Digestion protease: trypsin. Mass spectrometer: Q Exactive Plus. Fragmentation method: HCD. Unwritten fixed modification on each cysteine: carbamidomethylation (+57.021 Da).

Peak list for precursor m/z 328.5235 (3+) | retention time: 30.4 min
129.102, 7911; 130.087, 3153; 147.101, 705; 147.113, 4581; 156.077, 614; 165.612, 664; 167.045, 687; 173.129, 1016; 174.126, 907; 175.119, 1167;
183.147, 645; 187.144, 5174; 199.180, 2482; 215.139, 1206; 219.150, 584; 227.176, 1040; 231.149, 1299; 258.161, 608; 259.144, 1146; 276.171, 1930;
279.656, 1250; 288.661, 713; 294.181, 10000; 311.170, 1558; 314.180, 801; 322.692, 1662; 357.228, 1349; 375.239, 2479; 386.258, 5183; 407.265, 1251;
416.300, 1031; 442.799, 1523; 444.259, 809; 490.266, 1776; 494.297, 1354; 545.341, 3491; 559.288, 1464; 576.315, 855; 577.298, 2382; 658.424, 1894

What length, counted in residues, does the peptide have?
The peptide has 8 residues.

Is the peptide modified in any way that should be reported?
No, none.

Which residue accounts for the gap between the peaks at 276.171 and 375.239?
A residue mass of 99.068, that of valine (V), matches the observed gap of 99.068.

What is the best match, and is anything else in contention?
KFVDSIFK
Probability correct: 99%

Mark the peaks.
| m/z | ion |
|---|---|
| 129.102 | y1-H2O |
| 130.087 | y1-NH3 |
| 147.113 | y1 |
| 258.161 | b2-H2O |
| 259.144 | b2-NH3 |
| 276.171 | b2 |
| 294.181 | y2 |
| 357.228 | b3-H2O |
| 375.239 | b3 |
| 407.265 | y3 |
| 490.266 | b4 |
| 494.297 | y4 |
| 559.288 | b5-H2O |
| 577.298 | b5 |